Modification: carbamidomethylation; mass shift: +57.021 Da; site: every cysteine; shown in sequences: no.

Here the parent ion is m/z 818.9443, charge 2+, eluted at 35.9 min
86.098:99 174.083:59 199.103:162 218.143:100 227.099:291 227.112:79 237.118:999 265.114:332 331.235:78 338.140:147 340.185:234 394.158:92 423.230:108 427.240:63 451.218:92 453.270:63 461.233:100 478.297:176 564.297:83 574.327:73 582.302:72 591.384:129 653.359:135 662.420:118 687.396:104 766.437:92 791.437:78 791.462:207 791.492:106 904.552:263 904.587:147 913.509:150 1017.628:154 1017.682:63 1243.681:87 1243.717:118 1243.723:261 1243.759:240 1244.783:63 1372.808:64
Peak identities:
a2 237.118
b2 265.114
internal EP 227.099
y8 904.552
y11 1243.723
internal PEI 340.185
y7 791.462
y4 478.297
internal EP-28 199.103
y9 1017.628
y5 591.384
y6 662.420
y2 218.143
internal EALF 461.233
imm. L/I 86.098
b3 394.158
y3 331.235
internal PEILE 582.302
internal PEIL 453.270
Top candidate: TYEPEILEALFIAK 0.99
Modifications: none
Molecular formula: C78H121N15O23
Calculated mass: 1635.8760 Da
Share of listed intensity explained: 65%

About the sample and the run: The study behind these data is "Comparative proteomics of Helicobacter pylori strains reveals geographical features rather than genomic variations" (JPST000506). Conditions of this sample: organism: Helicobacter pylori. The protease used was trypsin.